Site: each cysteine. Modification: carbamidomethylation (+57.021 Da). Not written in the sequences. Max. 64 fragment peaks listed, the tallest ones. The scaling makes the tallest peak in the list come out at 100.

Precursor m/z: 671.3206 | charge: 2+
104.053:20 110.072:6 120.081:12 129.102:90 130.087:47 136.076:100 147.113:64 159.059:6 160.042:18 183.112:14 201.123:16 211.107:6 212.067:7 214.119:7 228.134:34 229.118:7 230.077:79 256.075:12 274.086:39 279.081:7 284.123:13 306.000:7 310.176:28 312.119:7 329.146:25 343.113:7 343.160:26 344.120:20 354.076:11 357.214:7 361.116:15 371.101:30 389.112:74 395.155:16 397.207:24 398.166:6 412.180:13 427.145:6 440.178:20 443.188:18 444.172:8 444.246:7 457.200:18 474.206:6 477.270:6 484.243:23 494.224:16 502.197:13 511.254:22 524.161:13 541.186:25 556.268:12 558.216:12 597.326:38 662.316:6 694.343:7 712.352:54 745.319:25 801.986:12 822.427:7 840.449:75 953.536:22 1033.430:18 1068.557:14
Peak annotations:
147.113 → y1+ +K
310.176 → y2+ +Y
397.207 → y3+ +S
484.243 → y4+ +S
597.326 → y5+ +L
712.352 → y6+ +D
840.449 → y7+ +K
953.536 → y8+ +I
477.270 → y8++
1068.557 → y9+ +D
160.042 → b1+ +[+27.9949]-M
274.086 → b2+ +N
389.112 → b3+ +D
502.197 → b4+ +I
745.319 → b6+ +KD
129.102 → y1-H2O+
130.087 → y1-NH3+
694.343 → y6-H2O+
256.075 → b2-H2O+
371.101 → b3-H2O+
361.116 → a3+
474.206 → a4+
662.316 → p-H2O++
183.112 → internal-LS-H2O
201.123 → internal-LS
229.118 → internal-DI
230.077 → internal-ND
343.160 → internal-NDI
357.214 → internal-DIK
444.246 → internal-KDLS
104.053 → imm(M)
136.076 → imm(Y)
ID: [+27.9949]-MNDIKDLSSYK - 90%
Calculated monoisotopic mass: 1340.6282 Da; Precursor mass error: -1.2 ppm; Matched intensity: 71%; Cleavages seen: 10 of 10; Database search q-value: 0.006; Protein: Alpha-subunit of electron transfer flavoprotein (etfA1, Q188I8); Precursor neutral mass: 1340.627 Da

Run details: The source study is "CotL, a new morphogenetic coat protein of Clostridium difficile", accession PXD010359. The specimen is from Clostridioides difficile 630. Spore protein pellets in 8 M urea/100 mM NH4HCO3, sonicated, reduced (TCEP), alkylated (iodoacetamide), digested with Lys-C then trypsin, C18 desalted; nLC-1000 coupled to Q Exactive HF, DDA. The sample: strain: 630; material: spores; extract: total spore proteins, urea 8 M. Digestion was done with trypsin. Tandem mass spectra were obtained on Q Exactive HF by means of HCD fragmentation.